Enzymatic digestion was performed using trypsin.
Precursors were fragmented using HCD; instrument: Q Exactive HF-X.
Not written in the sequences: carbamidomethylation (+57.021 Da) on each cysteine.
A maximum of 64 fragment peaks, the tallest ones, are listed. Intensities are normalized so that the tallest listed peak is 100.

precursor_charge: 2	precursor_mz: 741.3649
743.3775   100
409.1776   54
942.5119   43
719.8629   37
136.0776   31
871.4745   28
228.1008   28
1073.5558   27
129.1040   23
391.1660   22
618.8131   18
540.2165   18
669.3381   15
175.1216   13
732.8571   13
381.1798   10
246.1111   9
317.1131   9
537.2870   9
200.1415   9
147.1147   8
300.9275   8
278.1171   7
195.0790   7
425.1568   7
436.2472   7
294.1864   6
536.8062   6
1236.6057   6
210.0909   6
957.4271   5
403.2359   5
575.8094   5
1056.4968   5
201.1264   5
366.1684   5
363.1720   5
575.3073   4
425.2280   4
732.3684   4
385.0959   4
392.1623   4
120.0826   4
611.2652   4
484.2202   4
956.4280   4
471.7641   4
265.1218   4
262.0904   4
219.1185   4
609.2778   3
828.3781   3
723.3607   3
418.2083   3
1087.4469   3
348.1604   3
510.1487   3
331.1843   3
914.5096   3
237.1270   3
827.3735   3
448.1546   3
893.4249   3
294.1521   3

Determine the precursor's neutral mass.
Neutral mass: 1480.715 Da; formula: (m/z − 1.00728) × 2.

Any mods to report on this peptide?
The answer is yes: carbamylation on the N-terminus.

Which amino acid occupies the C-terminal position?
Residue: arginine (R).

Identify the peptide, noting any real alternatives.
[Carbamyl]-TTYMAKPNEVER
Probability: 90%

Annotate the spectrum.
136.0776 = Y immonium, 175.1216 = y1, 200.1415 = int(AK), 228.1008 = b2-H2O, 237.1270 = int(TY-CO), 246.1111 = b2, 265.1218 = int(TY), 331.1843 = int(MAK), 381.1798 = a3, 391.1660 = b3-H2O, 403.2359 = y3, 409.1776 = b3, 471.7641 = y8^2, 537.2870 = y9^2, 540.2165 = b4, 618.8131 = y10^2, 669.3381 = y11^2, 732.8571 = precursor-NH3^2, 743.3775 = y6, 871.4745 = y7, 942.5119 = y8, 1073.5558 = y9

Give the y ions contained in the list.
y1, y3, y6, y7, y8, y9, y10 and y11.

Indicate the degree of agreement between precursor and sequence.
Calc. m/z 741.3563, error +11.6 ppm.